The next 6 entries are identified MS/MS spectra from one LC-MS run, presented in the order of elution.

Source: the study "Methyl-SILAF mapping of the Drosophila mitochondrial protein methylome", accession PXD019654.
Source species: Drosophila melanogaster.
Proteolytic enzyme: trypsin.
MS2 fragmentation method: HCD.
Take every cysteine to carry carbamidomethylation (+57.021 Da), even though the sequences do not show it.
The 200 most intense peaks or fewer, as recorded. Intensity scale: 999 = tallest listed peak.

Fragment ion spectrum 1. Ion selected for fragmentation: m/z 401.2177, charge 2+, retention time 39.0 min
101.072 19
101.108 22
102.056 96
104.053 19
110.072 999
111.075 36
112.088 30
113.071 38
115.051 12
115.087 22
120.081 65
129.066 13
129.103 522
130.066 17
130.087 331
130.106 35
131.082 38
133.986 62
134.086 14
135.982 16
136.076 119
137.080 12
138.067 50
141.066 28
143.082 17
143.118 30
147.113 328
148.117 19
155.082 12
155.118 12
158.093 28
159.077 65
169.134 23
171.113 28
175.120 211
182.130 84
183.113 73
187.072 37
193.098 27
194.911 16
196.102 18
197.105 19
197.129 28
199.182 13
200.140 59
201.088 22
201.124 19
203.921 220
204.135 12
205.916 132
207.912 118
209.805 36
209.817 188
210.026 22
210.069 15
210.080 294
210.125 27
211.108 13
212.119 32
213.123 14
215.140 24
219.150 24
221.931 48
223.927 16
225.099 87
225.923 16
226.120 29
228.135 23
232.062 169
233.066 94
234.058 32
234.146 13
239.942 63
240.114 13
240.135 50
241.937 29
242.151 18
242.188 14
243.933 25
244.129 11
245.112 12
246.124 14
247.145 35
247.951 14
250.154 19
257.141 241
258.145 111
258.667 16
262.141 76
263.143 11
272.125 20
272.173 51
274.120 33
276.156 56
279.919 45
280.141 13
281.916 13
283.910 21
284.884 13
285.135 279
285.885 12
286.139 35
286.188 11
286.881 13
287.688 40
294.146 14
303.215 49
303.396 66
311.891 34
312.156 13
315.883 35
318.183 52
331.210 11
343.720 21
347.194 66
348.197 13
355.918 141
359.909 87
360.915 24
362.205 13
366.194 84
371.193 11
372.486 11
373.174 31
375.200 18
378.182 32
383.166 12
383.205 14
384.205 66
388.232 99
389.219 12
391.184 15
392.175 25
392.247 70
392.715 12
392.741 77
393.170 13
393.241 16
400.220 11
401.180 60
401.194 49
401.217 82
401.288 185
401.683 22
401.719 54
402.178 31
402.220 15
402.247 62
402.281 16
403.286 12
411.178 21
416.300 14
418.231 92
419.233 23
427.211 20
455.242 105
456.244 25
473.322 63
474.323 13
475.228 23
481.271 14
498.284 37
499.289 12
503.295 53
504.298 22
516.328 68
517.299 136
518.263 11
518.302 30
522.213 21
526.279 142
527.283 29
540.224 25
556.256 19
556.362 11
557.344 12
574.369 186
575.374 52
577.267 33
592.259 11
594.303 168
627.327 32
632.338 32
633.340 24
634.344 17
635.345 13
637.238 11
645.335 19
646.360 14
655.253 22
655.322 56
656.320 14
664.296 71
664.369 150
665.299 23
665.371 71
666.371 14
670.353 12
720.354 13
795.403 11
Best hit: HFVAAEK
Assignment confidence: 0.99
Next best: none
Modifications: none | Formula: C37H56N10O10 | Calculated monoisotopic mass: 800.4181 Da | Error: +3.4 ppm | Matched intensity: 43% | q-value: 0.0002
Ion assignments:
ion	m/z
immonium H	110.07
y1-H2O	129.10
y1-NH3	130.09
y1	147.11
b2	285.14
a2	257.14
y6	664.37
b5	526.28
y5	517.30
y2-H2O	258.15
b4	455.24
immonium E	102.06
y4	418.23
b3-H2O	366.19
p^2	401.22
y6 iso1	665.37
y3	347.19
b3	384.21
immonium F	120.08
y2	276.16
b6	655.32
p^2 iso1	401.72
internal FVA	318.18
a5	498.28
immonium H iso1	111.08
y1-H2O iso1	130.11
b2 iso1	286.14
a6	627.33
y5 iso1	518.30
b5 iso1	527.28
b4 iso1	456.24
y4 iso1	419.23
immonium K	101.11
internal AAE	272.13
y1 iso1	148.12
internal VAA	242.15
p^2 iso2	402.22
b6 iso1	656.32
y6 iso2	666.37
y6-H2O	646.36
y3 iso1	348.20
internal FVAA	389.22
a5 iso1	499.29
internal VAAE	371.19
y4-H2O	400.22

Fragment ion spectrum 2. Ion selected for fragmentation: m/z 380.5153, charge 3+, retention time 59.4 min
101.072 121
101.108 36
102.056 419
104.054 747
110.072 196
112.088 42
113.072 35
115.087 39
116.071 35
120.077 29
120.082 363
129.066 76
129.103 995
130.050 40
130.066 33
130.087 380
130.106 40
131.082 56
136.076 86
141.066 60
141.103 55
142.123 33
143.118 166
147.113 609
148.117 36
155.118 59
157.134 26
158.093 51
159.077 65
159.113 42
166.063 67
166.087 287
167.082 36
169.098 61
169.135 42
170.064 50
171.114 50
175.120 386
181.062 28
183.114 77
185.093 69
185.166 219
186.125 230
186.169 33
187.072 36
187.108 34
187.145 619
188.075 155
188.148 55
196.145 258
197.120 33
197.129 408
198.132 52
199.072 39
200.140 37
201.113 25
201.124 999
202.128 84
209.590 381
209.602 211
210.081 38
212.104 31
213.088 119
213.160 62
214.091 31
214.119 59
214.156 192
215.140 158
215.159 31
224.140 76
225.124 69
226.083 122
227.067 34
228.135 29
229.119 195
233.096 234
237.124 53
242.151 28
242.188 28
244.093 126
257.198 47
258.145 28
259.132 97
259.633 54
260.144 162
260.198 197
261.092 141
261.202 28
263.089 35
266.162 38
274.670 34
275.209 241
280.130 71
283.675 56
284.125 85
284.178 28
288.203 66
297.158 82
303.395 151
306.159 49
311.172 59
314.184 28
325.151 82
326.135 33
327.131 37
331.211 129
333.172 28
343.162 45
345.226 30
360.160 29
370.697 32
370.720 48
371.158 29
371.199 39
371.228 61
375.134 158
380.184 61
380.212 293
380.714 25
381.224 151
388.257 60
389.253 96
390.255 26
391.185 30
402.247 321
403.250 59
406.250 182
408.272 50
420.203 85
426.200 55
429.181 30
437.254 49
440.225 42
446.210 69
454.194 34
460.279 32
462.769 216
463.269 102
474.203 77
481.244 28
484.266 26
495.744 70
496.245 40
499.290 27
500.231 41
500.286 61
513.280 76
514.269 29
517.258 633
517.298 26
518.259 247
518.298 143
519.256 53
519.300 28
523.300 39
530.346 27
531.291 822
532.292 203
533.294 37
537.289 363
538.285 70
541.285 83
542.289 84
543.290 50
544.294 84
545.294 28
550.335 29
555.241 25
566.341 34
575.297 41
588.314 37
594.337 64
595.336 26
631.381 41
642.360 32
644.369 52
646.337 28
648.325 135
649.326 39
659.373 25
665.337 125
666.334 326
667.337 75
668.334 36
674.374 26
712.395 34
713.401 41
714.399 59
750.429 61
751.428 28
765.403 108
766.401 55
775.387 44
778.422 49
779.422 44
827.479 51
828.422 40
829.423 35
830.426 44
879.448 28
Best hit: MENVEMMKK
Assignment confidence: 0.99
Next best: none
Modifications: none | Formula: C46H82N12O15S3 | Calculated monoisotopic mass: 1138.5185 Da | Error: +4.9 ppm | Matched intensity: 27% | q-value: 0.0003
Ion assignments:
ion	m/z
y1-H2O	129.10
immonium M	104.05
y1	147.11
immonium E	102.06
y1-NH3	130.09
y4	537.29
y5	666.33
y2	275.21
a2	233.10
y3	406.25
b3	375.13
b2	261.09
y5-H2O	648.33
y6	765.40
internal ENV-H2O	325.15
b4	474.20
y5 iso1	667.34
y8-H2O^2	495.74
a4	446.21
y6 iso1	766.40
y2-H2O	257.20
internal ENV	343.16
y7^2	440.23
y8-H2O^2 iso1	496.25
y5-H2O iso1	649.33
y1 iso1	148.12
immonium K	101.11
y5 iso2	668.33
internal MMK	391.19
internal VEM	360.16
y7	879.45

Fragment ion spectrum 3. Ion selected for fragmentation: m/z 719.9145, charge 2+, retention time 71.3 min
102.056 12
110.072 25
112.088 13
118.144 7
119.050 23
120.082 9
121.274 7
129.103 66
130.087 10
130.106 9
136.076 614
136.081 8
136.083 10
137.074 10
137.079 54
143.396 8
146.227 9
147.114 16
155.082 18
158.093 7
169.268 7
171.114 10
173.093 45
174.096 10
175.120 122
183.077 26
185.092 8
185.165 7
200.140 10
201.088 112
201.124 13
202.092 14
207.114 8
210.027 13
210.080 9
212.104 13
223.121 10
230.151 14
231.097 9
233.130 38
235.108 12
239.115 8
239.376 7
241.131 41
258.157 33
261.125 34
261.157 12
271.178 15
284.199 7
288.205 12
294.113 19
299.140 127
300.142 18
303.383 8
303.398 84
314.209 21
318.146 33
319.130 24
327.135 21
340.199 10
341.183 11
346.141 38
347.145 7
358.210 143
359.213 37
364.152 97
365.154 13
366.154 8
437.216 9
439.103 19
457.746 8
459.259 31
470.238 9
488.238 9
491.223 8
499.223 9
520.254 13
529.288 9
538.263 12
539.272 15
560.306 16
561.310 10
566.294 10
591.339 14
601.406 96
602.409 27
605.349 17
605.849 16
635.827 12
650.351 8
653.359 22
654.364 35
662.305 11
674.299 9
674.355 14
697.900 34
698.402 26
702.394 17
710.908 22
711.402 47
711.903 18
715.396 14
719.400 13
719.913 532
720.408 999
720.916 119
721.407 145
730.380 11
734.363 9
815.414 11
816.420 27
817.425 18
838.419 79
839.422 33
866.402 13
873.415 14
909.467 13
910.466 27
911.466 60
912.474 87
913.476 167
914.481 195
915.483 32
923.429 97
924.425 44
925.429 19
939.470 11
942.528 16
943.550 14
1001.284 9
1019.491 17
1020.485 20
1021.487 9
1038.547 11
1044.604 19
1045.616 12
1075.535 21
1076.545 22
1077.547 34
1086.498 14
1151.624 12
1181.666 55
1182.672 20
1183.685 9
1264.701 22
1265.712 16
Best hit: TRHTNIDTVIIR
Assignment confidence: 0.99
Next best: none
Modifications: none | Formula: C61H107N21O19 | Calculated monoisotopic mass: 1437.8052 Da | Error: +6.4 ppm | Matched intensity: 22% | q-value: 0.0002
Ion assignments:
ion	m/z
p^2	719.91
y1	175.12
y5	601.41
b7	838.42
y10	1181.67
p-NH3^2	711.40
b2-NH3	241.13
b2	258.16
b7 iso1	839.42
y5 iso1	602.41
immonium H	110.07
b11	1264.70
p-H2O^2	710.91
y10 iso1	1182.67
y9	1044.60
p-NH3^2 iso1	711.90
b11 iso1	1265.71
y2-NH3	271.18
y8	943.55
y10^2	591.34
immonium R-NH3	112.09
b10	1151.62
y2	288.21
b8	939.47
b9	1038.55
y10 iso2	1183.69
b8^2	470.24
y1-NH3	158.09

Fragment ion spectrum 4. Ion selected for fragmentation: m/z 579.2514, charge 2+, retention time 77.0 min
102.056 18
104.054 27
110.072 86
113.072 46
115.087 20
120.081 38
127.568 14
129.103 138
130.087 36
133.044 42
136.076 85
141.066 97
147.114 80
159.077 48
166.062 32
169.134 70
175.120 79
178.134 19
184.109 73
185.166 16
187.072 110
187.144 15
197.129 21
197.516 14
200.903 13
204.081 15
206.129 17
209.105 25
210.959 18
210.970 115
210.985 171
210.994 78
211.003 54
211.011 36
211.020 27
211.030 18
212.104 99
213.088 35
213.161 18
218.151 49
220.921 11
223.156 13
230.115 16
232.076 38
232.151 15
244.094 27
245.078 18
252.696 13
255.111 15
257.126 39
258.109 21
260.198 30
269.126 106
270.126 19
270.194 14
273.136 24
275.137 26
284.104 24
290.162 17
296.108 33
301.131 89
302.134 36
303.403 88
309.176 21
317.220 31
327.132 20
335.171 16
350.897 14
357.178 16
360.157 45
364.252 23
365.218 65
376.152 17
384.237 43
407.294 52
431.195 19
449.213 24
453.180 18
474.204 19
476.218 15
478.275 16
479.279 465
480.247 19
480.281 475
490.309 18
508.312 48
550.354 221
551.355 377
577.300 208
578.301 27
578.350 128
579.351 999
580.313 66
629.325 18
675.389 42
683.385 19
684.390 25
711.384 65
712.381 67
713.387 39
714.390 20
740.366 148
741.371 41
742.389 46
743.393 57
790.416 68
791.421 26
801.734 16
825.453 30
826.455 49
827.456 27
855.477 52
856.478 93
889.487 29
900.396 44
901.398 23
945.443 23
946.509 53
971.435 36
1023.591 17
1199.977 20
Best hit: ADACYPDFAK
Assignment confidence: 0.99
Next best: none
Modifications: only the fixed ones | Formula: C51H72N12O17S | Calculated monoisotopic mass: 1156.4859 Da | Error: +2.0 ppm | Matched intensity: 17% | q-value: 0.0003
Ion assignments:
ion	m/z
y5	577.30
y6	740.37
y1-H2O	129.10
b2	187.07
immonium Y	136.08
y1	147.11
y3	365.22
y2	218.15
a2	159.08
y7	900.40
immonium C(cam)	133.04
y6 iso1	741.37
immonium F	120.08
y8	971.44
y1-NH3	130.09
y5 iso1	578.30
y7 iso1	901.40
b3	258.11
y4	480.25
a3	230.12

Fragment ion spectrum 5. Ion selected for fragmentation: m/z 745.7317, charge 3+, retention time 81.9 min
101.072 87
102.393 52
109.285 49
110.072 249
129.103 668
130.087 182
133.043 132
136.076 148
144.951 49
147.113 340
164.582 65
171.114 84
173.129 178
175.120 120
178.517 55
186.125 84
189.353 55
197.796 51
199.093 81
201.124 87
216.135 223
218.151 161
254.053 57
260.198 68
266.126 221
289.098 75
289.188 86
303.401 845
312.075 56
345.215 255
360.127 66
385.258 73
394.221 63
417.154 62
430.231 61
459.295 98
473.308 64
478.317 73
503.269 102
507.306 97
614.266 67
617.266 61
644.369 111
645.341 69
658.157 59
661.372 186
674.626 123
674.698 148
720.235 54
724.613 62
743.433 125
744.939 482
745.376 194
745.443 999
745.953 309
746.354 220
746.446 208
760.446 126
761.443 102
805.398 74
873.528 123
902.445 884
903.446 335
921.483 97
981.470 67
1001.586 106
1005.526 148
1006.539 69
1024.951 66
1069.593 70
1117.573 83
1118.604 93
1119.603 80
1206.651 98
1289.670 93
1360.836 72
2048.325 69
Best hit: AGHKLHVFDISKPACDGLAAK
Assignment confidence: 0.99
Next best: none
Modifications: only the fixed ones | Formula: C99H159N29O28S | Calculated monoisotopic mass: 2234.1630 Da | Error: +4.6 ppm | Matched intensity: 38% | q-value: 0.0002
Ion assignments:
ion	m/z
y9	902.45
y1-H2O	129.10
y1	147.11
y9 iso1	903.45
immonium H	110.07
b3	266.13
y1-NH3	130.09
y2	218.15
b9	1005.53
immonium C(cam)	133.04
b7	743.43
b6	644.37
b9^2	503.27
y5	459.30
b5	507.31
y17^2	921.48
a2	101.07
y2-NH3	201.12
y3	289.19
y11	1117.57
y8	805.40
internal KLHV	478.32
internal PACDGL	614.27
b4	394.22
Probably mixed in: SICQQIVGMKPTK, charge 2, m/z 745.40; its peaks: y3 345.22, y4 473.31, y6 661.37, y7 760.45, y8 873.53, y9 1001.59, y11 1289.67

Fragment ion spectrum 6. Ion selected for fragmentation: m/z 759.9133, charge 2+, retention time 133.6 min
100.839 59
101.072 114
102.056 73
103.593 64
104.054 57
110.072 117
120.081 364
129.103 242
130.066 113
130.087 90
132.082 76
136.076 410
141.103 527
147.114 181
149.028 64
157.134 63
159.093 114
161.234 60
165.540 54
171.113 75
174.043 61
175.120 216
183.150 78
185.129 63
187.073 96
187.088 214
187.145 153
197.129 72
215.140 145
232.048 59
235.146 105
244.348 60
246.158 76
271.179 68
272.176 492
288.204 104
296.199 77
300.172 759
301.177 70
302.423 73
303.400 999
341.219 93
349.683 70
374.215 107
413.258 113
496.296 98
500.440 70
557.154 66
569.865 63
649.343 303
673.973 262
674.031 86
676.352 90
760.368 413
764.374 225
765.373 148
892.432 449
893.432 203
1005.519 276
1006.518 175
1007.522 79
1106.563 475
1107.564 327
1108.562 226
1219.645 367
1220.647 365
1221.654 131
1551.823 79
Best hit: LWLTLQDFQQAR
Assignment confidence: 0.99
Next best: none
Modifications: none | Formula: C70H107N19O19 | Calculated monoisotopic mass: 1517.7991 Da | Error: +8.5 ppm | Matched intensity: 54% | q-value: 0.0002
Ion assignments:
ion	m/z
b2	300.17
a2	272.18
y9	1106.56
y7	892.43
y10	1219.65
y10 iso1	1220.65
immonium F	120.08
y9 iso1	1107.56
y5	649.34
y8	1005.52
y9 iso2	1108.56
y6	764.37
y1	175.12
y7 iso1	893.43
y8 iso1	1006.52
internal LT-CO	187.15
y6 iso1	765.37
internal LT	215.14
y10 iso2	1221.65
immonium W	159.09
immonium Q	101.07
b3	413.26
y3	374.22
b4-H2O	496.30
y8 iso2	1007.52
y2	246.16
internal LT-H2O	197.13
b2 iso1	301.18